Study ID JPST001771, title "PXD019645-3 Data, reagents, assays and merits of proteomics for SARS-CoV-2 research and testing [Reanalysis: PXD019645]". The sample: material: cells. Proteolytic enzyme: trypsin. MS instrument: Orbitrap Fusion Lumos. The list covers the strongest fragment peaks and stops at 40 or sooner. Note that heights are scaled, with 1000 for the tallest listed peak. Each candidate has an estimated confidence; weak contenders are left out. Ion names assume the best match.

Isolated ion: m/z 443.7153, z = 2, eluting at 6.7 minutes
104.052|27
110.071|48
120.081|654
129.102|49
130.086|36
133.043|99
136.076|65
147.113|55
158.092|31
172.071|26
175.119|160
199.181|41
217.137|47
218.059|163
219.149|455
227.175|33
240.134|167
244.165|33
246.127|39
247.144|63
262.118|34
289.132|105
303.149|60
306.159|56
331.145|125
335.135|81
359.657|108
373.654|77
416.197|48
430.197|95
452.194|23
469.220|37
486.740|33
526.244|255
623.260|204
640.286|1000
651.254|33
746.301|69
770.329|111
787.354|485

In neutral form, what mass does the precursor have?
885.416 Da, found by subtracting 1.00728 from the m/z and multiplying the difference by 2.

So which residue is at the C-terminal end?
It is arginine (R).

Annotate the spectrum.
175.119 [y(1) +R]; 306.159 [y(2) +M]; 469.220 [y(3) +Y]; 526.244 [y(4) +G]; 640.286 [y(5) +N]; 787.354 [y(6) +F]; 247.144 [b(2) +VF]; 158.092 [y(1)-NH3]; 289.132 [y(2)-NH3]; 452.194 [y(3)-NH3]; 623.260 [y(5)-NH3]; 770.329 [y(6)-NH3]; 219.149 [a(2)]; 172.071 [int(NG)]; 262.118 [int(FN)]; 335.135 [int(NGY)]; 104.052 [imm(M)]; 120.081 [imm(F)]; 136.076 [imm(Y)]

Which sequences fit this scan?
- VFNGYMR [almost certain, 99%]